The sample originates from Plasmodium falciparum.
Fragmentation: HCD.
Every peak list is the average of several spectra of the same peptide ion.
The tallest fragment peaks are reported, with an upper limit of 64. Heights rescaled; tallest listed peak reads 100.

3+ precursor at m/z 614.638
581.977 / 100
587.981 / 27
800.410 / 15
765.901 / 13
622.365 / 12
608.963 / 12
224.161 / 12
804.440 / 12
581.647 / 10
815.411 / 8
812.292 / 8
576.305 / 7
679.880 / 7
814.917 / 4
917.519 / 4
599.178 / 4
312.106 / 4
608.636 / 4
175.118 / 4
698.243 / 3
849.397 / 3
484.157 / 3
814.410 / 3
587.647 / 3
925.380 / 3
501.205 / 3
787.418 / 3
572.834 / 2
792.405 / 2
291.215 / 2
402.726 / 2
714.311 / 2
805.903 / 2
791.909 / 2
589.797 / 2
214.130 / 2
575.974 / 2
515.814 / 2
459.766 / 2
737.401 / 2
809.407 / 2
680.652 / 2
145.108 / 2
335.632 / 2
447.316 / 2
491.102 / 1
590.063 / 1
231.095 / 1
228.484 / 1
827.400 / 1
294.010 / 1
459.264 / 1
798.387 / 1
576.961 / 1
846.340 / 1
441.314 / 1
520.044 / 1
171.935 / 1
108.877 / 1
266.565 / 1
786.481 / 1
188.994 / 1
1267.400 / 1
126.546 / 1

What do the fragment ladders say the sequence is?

At charge 3+, a precursor m/z of 614.638 gives a neutral mass of 1840.892 Da.

Stepping through the y ions from the C-terminus, beginning from water plus a proton (19.018):
y1 175.118: +156.100 = R
y2 447.316: +272.198 = K(+144.10)
y? 804.440: +357.124 = a gap of unknown composition
y? 917.519: +113.079 = L/I
Difference between MH+ and the last y ion: 924.38 = a gap of unknown composition

b ions, from the N-terminus, starting at a proton (1.007):
b1 312.106: +311.099 = S(+79.97) with the terminal +144.10
b3 484.157: +172.051 = a mass that would fit D + G
b4 599.178: +115.021 = D
b5 698.243: +99.065 = V
b6 812.292: +114.049 = N
b7 925.380: +113.088 = L/I

These steps get as far as [iTRAQ4plex]-S[Phospho][172.051 Da]DVNLL[357.124 Da]K[iTRAQ4plex]R, leaving the gaps open. Read L as L or I.

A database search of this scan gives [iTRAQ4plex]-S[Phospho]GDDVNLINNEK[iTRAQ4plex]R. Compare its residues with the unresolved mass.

172.051 = GD (calculated 172.048)
357.124 = NNE (calculated 357.128)
Calculated mass 1840.892 Da; observed 1840.892 Da.

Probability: 99%
Interpreted peaks: 145.108 = intact tag, 175.118 = y1+, 224.161 = y2++, 312.106 = b1+, 402.726 = y5++, 447.316 = y2+, 459.264 = y6++, 484.157 = b3+, 501.205 = b4-H3PO4+, 515.814 = y7++, 572.834 = y8++, 581.977 = parent-H3PO4+++, 599.178 = b4+, 608.636 = parent-H2O+++, 608.963 = parent-NH3+++, 622.365 = y9++, 679.880 = y10++, 698.243 = b5+, 714.311 = b6-H3PO4+, 737.401 = y11++, 765.901 = y12++, 787.418 = y5-NH3+, 804.440 = y5+, 812.292 = b6+, 827.400 = b7-H3PO4+, 917.519 = y6+, 925.380 = b7+